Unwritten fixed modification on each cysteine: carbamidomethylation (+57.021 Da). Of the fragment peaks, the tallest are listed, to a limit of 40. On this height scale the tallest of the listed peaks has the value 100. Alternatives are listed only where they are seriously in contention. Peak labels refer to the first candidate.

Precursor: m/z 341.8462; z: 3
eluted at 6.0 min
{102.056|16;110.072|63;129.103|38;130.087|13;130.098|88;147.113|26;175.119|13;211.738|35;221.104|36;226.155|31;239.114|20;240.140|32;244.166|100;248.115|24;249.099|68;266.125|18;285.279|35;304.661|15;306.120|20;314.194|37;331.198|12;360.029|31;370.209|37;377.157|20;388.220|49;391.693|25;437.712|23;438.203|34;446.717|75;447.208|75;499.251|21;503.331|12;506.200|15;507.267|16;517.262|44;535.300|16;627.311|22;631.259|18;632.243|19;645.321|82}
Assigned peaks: 147.113 [y_1+] | 244.166 [y_2+] | 331.198 [y_3+] | 388.220 [y_4+] | 517.262 [y_5+] | 645.321 [y_7+] | 391.693 [y_8++] | 507.267 [b_5+] | 129.103 [y_1-H2O+] | 130.087 [y_1-NH3+] | 226.155 [y_2-H2O+] | 370.209 [y_4-H2O+] | 499.251 [y_5-H2O+] | 627.311 [y_7-H2O+] | 446.717 [y_9-H2O++] | 447.208 [y_9-NH3++] | 266.125 [int(QH)] | 102.056 [imm E] | 110.072 [imm H]
First choice: LQHGAEGSPK (confident)
Elemental formula: C43H70N14O15
Theoretical neutral mass: 1022.5145 Da
Intensity explained: 55%
Protein's organism: Homo sapiens
Precursor neutral mass: 1022.517 Da

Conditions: Derived from Homo sapiens. Recorded for this sample: strain: U2OS; material: cells; extract: SUMO-modified peptides enriched; method: Q Exactive HF, fractionated; fraction: fraction 6. MS/MS fragmentation: HCD.